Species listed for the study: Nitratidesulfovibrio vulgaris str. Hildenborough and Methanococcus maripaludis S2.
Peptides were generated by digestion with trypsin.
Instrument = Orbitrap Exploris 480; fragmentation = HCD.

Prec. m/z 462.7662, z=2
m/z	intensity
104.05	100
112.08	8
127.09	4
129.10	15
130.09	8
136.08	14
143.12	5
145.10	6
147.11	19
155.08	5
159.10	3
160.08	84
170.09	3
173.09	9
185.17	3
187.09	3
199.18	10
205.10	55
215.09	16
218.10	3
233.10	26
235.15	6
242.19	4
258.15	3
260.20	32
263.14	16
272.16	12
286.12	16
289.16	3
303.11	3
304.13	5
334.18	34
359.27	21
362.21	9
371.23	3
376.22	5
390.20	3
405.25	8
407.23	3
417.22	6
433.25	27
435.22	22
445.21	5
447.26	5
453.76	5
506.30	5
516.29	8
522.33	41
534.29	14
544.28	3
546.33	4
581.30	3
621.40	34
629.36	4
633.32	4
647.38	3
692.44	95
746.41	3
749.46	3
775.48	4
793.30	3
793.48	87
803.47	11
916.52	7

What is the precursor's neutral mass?
A neutral mass of 923.518 Da follows from (m/z − 1.00728) × 2.

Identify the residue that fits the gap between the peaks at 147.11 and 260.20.
A residue mass of 113.08, that of leucine or isoleucine (L/I), matches the observed gap of 113.09.

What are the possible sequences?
{"MTAVYVLK": "99%"}

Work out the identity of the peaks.
104.05 is imm. M; 692.44 is y6; 793.48 is y7; 205.10 is a2; 522.33 is y4; 334.18 is internal AVY; 621.40 is y5; 260.20 is y2; 433.25 is internal AVYV; 233.10 is b2; 435.22 is internal TAVY; 359.27 is y3; 147.11 is y1; 215.09 is b2-H2O; 263.14 is internal VY; 286.12 is b3-H2O; 129.10 is y1-H2O; 136.08 is imm. Y; 272.16 is internal TAV; 362.21 is internal VYV; 173.09 is internal TA; 130.09 is y1-NH3; 145.10 is internal TA-CO; 235.15 is internal VY-CO; 304.13 is b3; 453.76 is precursor-H2O++; 155.08 is internal TA-H2O; 376.22 is internal YVL; 242.19 is y2-H2O; 775.48 is y7-H2O